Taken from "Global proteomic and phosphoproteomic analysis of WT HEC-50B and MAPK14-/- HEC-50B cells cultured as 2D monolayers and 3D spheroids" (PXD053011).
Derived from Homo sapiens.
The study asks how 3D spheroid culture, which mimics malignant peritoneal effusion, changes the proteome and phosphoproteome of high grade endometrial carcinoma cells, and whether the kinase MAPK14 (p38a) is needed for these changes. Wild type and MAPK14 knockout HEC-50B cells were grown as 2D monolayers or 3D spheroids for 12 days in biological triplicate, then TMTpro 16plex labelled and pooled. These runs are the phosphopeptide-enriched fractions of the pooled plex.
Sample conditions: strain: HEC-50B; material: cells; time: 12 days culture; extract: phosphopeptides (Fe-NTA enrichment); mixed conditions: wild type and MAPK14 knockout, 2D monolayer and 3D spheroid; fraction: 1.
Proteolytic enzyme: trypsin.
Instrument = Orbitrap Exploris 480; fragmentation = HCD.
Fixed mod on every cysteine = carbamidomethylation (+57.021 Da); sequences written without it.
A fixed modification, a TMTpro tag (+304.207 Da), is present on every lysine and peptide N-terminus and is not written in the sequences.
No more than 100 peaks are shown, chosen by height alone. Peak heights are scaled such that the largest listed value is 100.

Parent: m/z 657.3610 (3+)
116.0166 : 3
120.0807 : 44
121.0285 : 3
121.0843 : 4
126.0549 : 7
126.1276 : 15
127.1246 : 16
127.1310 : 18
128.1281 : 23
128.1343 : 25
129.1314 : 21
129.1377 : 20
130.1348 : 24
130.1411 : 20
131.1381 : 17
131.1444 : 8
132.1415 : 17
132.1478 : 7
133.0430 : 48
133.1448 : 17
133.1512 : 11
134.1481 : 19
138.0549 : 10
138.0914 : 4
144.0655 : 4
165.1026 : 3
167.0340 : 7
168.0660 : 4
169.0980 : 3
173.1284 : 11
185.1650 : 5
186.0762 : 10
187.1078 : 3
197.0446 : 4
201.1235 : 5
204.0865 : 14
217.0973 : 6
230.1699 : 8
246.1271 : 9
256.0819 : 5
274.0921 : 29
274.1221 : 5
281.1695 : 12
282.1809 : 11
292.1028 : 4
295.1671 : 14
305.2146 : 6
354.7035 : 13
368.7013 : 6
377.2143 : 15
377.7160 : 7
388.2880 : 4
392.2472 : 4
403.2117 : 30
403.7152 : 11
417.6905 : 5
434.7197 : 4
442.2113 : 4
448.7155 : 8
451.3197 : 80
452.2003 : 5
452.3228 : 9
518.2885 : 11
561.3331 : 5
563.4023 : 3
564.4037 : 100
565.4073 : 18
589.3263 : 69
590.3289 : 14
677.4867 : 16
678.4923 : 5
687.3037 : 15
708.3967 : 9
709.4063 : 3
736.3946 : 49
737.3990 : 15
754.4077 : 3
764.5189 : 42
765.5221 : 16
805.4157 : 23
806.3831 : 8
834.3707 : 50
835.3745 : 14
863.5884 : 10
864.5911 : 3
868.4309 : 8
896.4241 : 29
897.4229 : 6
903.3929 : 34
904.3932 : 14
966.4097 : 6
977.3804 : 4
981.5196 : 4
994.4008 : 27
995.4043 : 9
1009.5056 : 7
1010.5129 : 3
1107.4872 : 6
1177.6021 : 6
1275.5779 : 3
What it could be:
1. SGS(ph)AFCLVSILK | 0.99
Modified residues: phosphorylation on S3; Chemical formula: C73[13C]14H147N16[15N]4O26PS; Precursor mass error: +0.3 ppm; Matched intensity: 72%; Source protein: Protein FAM117B (FAM117B, Q6P1L5); Position in protein: 508-519; Protein's organism: Homo sapiens; Stretches of unproven order: G2-A4
Identified fragments:
mz,ion
120.0807,imm. F
121.0843,imm. F M+1
126.1276,reporter
127.1246,reporter
127.1310,reporter
128.1281,reporter
128.1343,reporter
129.1314,reporter
129.1377,reporter
130.1348,reporter
130.1411,reporter
131.1381,reporter
131.1444,reporter
132.1415,reporter
132.1478,reporter
133.0430,imm. C(cam)
133.1448,reporter
133.1512,reporter
134.1481,reporter
169.0980,internal VS-H2O
173.1284,internal SI-CO
187.1078,internal VS
201.1235,internal SI
246.1271,internal CL-CO
274.1221,internal CL
305.2146,intact tag
392.2472,b1
451.3197,y1
452.3228,y1 M+1
518.2885,b3-H3PO4
564.4037,y2
565.4073,y2 M+1
589.3263,b4-H3PO4
590.3289,b4-H3PO4 M+1
677.4867,y3
678.4923,y3 M+1
687.3037,b4
736.3946,b5-H3PO4
737.3990,b5-H3PO4 M+1
764.5189,y4
765.5221,y4 M+1
834.3707,b5
835.3745,b5 M+1
863.5884,y5
864.5911,y5 M+1
896.4241,b6-H3PO4
897.4229,b6-H3PO4 M+1
966.4097,a6
994.4008,b6
995.4043,b6 M+1
1009.5056,b7-H3PO4
1010.5129,b7-H3PO4 M+1
1107.4872,b7
1275.5779,b9-H2O